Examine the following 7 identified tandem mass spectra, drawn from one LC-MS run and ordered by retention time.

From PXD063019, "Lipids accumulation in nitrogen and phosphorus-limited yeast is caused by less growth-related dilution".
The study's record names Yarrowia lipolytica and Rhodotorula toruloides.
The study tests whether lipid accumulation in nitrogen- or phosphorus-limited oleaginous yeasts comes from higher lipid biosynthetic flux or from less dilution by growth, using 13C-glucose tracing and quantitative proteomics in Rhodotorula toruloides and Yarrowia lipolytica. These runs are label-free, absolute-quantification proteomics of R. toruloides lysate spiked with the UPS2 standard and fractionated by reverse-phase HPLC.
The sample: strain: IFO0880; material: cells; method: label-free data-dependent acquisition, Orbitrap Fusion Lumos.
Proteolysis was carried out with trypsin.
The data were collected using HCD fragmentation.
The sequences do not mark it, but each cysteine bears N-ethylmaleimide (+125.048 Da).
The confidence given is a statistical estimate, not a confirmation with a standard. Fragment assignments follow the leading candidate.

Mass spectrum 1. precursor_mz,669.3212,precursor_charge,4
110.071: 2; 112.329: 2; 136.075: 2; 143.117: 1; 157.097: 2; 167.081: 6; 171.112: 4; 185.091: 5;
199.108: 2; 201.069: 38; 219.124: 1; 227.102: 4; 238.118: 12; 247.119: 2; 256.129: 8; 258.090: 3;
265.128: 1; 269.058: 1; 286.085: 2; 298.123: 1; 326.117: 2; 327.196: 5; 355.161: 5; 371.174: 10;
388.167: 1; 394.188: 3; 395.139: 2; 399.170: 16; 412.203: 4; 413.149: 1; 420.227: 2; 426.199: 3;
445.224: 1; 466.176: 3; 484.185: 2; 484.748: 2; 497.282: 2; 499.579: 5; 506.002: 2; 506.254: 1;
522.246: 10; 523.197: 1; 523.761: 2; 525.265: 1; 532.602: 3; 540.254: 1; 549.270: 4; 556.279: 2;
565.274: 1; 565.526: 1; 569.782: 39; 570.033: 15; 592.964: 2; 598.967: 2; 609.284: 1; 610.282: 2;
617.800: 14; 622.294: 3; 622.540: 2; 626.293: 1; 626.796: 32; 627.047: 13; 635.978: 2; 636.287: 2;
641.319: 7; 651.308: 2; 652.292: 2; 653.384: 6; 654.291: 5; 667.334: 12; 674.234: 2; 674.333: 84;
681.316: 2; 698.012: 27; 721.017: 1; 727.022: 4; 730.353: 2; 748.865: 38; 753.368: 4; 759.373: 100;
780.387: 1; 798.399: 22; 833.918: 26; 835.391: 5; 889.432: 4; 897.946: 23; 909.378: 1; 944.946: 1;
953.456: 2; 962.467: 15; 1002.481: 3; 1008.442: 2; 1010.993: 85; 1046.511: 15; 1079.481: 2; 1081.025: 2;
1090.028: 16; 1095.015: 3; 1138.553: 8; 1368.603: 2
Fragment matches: 497.282 (y(4)), 653.384 (y(5)), 327.196 (y(5)^2), 420.227 (y(7)^2), 484.748 (y(8)^2), 549.270 (y(9)^2), 617.800 (y(10)^2), 412.203 (y(10)^3), 667.334 (y(11)^2), 445.224 (y(11)^3), 748.865 (y(12)^2), 499.579 (y(12)^3), 798.399 (y(13)^2), 532.602 (y(13)^3), 833.918 (y(14)^2), 556.279 (y(14)^3), 897.946 (y(15)^2), 598.967 (y(15)^3), 962.467 (y(16)^2), 1010.993 (y(17)^2), 674.333 (y(17)^3), 1046.511 (y(18)^2), 698.012 (y(18)^3), 1090.028 (y(19)^2), 727.022 (y(19)^3), 1138.553 (y(20)^2), 759.373 (y(20)^3), 569.782 (y(20)^4), 835.391 (y(21)^3), 626.796 (y(21)^4), 171.112 (b(2)), 399.170 (b(3)), 654.291 (b(6)), 1008.442 (b(9)), 1079.481 (b(10)), 609.284 (y(10)-NH3^2), 889.432 (y(15)-NH3^2), 953.456 (y(16)-H2O^2), 1002.481 (y(17)-NH3^2), 1081.025 (y(19)-H2O^2), 143.117 (a(2)), 371.174 (a(3)), 626.293 (a(6)), 157.097 (PS-CO internal), 167.081 (PS-H2O internal), 185.091 (PS internal), 199.108 (PE-CO internal), 227.102 (PE internal), 238.118 (PSA-H2O internal), 256.129 (PSA internal), 258.090 (GC-CO internal), 286.085 (GC internal), 298.123 (CP-CO internal), 326.117 (CP internal), 355.161 (PEQ internal), 395.139 (CPS-H2O internal), 413.149 (CPS internal), 426.199 (APEQ internal), 484.185 (CPSA internal), 525.265 (PEQAV internal), 610.282 (PSAPEQ internal), 110.071 (imm(H)), 136.075 (imm(Y)), 570.033 (y(20)^4+i), 627.047 (y(21)^4+i)
Possible identities:
1. LGCPSAPEQAVYVHEEADRPQPR - 99%

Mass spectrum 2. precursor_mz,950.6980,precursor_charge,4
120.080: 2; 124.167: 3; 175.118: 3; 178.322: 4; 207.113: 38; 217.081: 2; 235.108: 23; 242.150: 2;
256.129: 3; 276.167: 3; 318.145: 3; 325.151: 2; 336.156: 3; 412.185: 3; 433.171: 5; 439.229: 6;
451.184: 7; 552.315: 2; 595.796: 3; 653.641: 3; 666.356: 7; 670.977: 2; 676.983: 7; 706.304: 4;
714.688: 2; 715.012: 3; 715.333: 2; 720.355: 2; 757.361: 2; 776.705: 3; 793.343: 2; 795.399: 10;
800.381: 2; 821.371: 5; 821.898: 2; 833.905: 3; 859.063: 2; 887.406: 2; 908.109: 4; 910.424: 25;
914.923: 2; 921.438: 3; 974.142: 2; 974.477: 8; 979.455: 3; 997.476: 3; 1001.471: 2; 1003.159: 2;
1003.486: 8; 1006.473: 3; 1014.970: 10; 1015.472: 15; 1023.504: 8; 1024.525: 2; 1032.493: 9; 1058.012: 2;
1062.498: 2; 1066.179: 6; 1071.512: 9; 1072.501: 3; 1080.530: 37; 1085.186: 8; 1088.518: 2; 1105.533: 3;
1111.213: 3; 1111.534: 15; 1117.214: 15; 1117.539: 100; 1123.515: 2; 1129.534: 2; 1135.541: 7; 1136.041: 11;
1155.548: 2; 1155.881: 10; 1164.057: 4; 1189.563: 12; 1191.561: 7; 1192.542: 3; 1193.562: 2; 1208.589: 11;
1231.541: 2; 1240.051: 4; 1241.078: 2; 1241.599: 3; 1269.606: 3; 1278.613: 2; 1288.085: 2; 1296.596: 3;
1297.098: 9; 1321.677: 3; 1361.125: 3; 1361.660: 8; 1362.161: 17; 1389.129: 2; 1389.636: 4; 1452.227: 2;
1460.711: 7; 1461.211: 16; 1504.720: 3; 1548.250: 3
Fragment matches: 175.118 (y(1)), 276.167 (y(2)), 439.229 (y(3)), 552.315 (y(4)), 666.356 (y(5)), 795.399 (y(6)), 910.424 (y(7)), 1023.504 (y(8)), 1080.530 (y(9)), 1208.589 (y(10)), 1321.677 (y(11)), 1269.606 (y(23)^2), 1361.660 (y(25)^2), 908.109 (y(25)^3), 1460.711 (y(27)^2), 974.142 (y(27)^3), 1003.159 (y(28)^3), 1117.214 (y(32)^3), 1155.548 (y(33)^3), 235.108 (b(2)), 336.156 (b(3)), 451.184 (b(4)), 706.304 (b(7)), 793.343 (b(8)), 1240.051 (b(25)^2), 1296.596 (b(26)^2), 1389.129 (b(28)^2), 1006.473 (y(8)-NH3), 1191.561 (y(10)-NH3), 595.796 (y(10)-H2O^2), 1504.720 (y(13)-NH3), 1001.471 (y(18)-H2O^2), 318.145 (b(3)-H2O), 433.171 (b(4)-H2O), 1231.541 (b(25)-NH3^2), 1288.085 (b(26)-NH3^2), 207.113 (a(2)), 217.081 (TD internal), 242.150 (LQ internal), 256.129 (PGT internal), 120.080 (imm(F)), 974.477 (y(27)^3+i), 1155.881 (y(33)^3+i), 1297.098 (b(26)^2+i), 1362.161 (y(25)^2+i), 1389.636 (b(28)^2+i), 1461.211 (y(27)^2+i)
Possible identities:
1. SFTDPGTSSPTPSGPHARPSGQEEALQGIDENLYTR - 99%

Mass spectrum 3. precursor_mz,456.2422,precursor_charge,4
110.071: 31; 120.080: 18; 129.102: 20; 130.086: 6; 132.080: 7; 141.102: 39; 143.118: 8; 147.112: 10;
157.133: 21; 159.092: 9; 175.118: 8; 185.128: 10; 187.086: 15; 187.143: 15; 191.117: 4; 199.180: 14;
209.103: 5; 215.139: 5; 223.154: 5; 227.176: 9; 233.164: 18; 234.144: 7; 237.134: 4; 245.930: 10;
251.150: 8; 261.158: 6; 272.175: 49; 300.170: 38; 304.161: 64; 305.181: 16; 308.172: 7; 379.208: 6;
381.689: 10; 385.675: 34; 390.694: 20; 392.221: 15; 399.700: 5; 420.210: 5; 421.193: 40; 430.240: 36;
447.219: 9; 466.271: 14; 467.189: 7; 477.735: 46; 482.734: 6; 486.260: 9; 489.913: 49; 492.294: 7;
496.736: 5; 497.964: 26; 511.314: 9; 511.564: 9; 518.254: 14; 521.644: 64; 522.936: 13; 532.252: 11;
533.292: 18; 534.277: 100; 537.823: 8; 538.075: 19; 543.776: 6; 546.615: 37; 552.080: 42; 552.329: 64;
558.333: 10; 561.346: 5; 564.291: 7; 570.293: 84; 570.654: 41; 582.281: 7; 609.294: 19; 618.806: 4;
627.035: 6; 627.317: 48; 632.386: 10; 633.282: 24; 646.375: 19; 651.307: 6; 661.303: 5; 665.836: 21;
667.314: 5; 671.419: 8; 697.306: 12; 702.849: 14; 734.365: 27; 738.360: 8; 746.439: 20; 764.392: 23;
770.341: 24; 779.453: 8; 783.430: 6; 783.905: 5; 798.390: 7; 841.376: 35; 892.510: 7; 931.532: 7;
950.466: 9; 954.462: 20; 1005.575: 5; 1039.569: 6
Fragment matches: 147.112 (y(1)), 234.144 (y(2)), 305.181 (y(3)), 420.210 (y(4)), 533.292 (y(5)), 646.375 (y(6)), 783.430 (y(7)), 392.221 (y(7)^2), 486.260 (y(9)^2), 543.776 (y(10)^2), 609.294 (y(11)^2), 665.836 (y(12)^2), 734.365 (y(13)^2), 489.913 (y(13)^3), 783.905 (y(14)^2), 522.936 (y(14)^3), 546.615 (y(15)^3), 570.293 (y(16)^3), 185.128 (b(2)), 492.294 (b(5)), 129.102 (y(1)-H2O), 130.086 (y(1)-NH3), 157.133 (a(2)), 308.172 (AVH internal), 379.208 (AAVH internal), 110.071 (imm(H))
Possible identities:
1. LAAVHLMDSTHILDASK - 99%
Probably mixed in: LFAPRPPLPYLKPTGR, charge 4, m/z 456.52; its peaks: 175.118 (y(1)), 261.158 (b(2)), 430.240 (y(4)), 558.333 (y(5)), 671.419 (y(6)), 779.453 (b(7)), 931.532 (y(8))

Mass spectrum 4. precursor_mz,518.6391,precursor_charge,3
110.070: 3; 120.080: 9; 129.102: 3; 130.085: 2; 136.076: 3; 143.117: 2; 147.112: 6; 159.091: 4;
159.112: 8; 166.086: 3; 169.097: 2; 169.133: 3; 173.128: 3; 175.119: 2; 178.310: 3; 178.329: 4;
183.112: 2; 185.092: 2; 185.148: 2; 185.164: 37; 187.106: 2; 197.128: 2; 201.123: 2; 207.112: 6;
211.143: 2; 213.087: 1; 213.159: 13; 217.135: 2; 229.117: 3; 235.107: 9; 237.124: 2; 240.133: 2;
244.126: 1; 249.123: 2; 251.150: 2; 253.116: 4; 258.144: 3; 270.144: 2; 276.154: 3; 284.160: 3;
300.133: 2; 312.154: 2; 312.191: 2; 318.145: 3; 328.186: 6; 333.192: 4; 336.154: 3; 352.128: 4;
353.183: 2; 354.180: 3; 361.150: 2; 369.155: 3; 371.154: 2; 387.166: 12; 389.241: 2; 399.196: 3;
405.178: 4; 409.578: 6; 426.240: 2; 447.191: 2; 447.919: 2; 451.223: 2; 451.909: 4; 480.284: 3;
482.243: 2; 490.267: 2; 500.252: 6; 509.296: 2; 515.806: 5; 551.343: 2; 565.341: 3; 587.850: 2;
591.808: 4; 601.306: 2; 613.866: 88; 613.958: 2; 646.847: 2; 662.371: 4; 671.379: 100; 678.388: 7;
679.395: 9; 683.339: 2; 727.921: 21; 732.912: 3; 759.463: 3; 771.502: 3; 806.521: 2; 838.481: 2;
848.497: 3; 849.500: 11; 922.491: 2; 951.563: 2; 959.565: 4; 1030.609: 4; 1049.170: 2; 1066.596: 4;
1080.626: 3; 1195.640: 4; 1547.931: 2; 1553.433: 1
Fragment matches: 147.112 (y(1)), 276.154 (y(2)), 389.241 (y(3)), 959.565 (y(8)), 480.284 (y(8)^2), 1030.609 (y(9)), 515.806 (y(9)^2), 565.341 (y(10)^2), 613.866 (y(11)^2), 409.578 (y(11)^3), 671.379 (y(12)^2), 447.919 (y(12)^3), 727.921 (y(13)^2), 213.159 (b(2)), 328.186 (b(3)), 848.497 (b(8)), 129.102 (y(1)-H2O), 130.085 (y(1)-NH3), 258.144 (y(2)-H2O), 662.371 (y(12)-H2O^2), 185.164 (a(2)), 169.097 (AP internal), 169.133 (PV-CO internal), 185.092 (DP-CO internal), 197.128 (PV internal), 201.123 (ID-CO internal), 213.087 (DP internal), 229.117 (ID internal), 312.154 (DPV internal), 120.080 (imm(F))
Possible identities:
1. VIDPVAPRFVALEK - 99%

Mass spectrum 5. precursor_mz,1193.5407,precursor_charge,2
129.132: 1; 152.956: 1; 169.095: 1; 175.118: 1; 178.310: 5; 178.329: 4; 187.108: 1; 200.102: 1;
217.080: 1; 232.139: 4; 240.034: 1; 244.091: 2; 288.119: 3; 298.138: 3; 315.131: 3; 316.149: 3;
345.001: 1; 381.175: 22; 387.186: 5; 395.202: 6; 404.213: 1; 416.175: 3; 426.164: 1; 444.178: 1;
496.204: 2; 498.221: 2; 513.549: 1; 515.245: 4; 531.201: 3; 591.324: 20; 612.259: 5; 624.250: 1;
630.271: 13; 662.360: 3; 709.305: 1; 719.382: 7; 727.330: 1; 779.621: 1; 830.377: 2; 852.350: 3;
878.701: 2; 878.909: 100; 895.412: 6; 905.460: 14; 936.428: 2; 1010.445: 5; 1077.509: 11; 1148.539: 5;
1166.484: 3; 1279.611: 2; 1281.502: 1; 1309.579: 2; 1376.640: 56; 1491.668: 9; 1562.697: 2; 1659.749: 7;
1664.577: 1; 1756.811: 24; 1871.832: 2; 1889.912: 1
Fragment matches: 175.118 (y(1)), 232.139 (y(2)), 395.202 (y(3)), 591.324 (y(5)), 662.360 (y(6)), 719.382 (y(7)), 905.460 (y(8)), 1077.509 (y(10)), 1148.539 (y(11)), 1376.640 (y(13)), 1491.668 (y(14)), 1562.697 (y(15)), 1659.749 (y(16)), 830.377 (y(16)^2), 1756.811 (y(17)), 878.909 (y(17)^2), 1871.832 (y(18)), 936.428 (y(18)^2), 187.108 (b(2)), 316.149 (b(3)), 387.186 (b(4)), 515.245 (b(5)), 630.271 (b(6)), 727.330 (b(7)), 895.412 (b(9)), 1010.445 (b(10)), 1309.579 (b(13)), 169.095 (b(2)-H2O), 298.138 (b(3)-H2O), 498.221 (b(5)-NH3), 612.259 (b(6)-H2O), 709.305 (b(7)-H2O), 200.102 (AQ internal), 217.080 (SE internal), 244.091 (QD internal), 288.119 (SEA internal), 315.131 (AQD internal), 381.175 (DPPA internal), 416.175 (SEAQ internal)
Possible identities:
1. VSEAQDPPADPMAGDWGAPVYGR - 99%

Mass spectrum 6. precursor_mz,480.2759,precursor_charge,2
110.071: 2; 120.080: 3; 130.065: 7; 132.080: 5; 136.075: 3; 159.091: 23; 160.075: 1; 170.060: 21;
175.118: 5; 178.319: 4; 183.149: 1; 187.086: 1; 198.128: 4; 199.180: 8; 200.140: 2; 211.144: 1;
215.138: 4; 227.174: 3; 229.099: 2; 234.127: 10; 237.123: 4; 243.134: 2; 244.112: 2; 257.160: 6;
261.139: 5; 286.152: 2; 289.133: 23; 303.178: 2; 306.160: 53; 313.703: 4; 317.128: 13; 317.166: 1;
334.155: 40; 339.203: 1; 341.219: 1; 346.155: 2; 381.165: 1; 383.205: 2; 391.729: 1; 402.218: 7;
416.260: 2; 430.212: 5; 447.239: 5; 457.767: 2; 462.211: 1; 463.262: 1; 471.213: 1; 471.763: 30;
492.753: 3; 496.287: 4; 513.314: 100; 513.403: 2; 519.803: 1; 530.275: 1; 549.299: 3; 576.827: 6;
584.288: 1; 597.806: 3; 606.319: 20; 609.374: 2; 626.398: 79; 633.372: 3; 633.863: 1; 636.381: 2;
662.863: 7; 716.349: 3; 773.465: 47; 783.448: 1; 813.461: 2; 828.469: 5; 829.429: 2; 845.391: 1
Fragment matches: 175.118 (y(1)), 303.178 (y(2)), 416.260 (y(3)), 513.314 (y(4)), 257.160 (y(4)^2), 626.398 (y(5)), 313.703 (y(5)^2), 773.465 (y(6)), 334.155 (b(2)), 447.239 (b(3)), 286.152 (y(2)-NH3), 496.287 (y(4)-NH3), 609.374 (y(5)-NH3), 306.160 (a(2)), 471.763 (prec-NH3^2), 183.149 (LP-CO internal), 211.144 (LP internal), 339.203 (PIQ internal), 120.080 (imm(F)), 159.091 (imm(W))
Possible identities:
1. WFLPIQR - 99%

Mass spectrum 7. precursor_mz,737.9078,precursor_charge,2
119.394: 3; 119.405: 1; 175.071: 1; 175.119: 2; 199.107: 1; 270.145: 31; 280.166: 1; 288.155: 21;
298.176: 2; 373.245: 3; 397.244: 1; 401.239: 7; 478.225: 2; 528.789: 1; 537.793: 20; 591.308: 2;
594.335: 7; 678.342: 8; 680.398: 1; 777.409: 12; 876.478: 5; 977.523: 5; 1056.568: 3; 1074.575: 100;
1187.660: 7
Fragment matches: 175.119 (y(1)), 478.225 (y(4)), 591.308 (y(5)), 678.342 (y(6)), 777.409 (y(7)), 876.478 (y(8)), 977.523 (y(9)), 1074.575 (y(10)), 537.793 (y(10)^2), 1187.660 (y(11)), 594.335 (y(11)^2), 175.071 (b(2)), 288.155 (b(3)), 401.239 (b(4)), 1056.568 (y(10)-H2O), 528.789 (y(10)-H2O^2), 270.145 (b(3)-H2O), 680.398 (b(7)-H2O), 373.245 (a(4)), 199.107 (PT internal), 280.166 (PTV-H2O internal), 298.176 (PTV internal), 397.244 (PTVV internal)
Possible identities:
1. SSILPTVVSLSTDR - 99%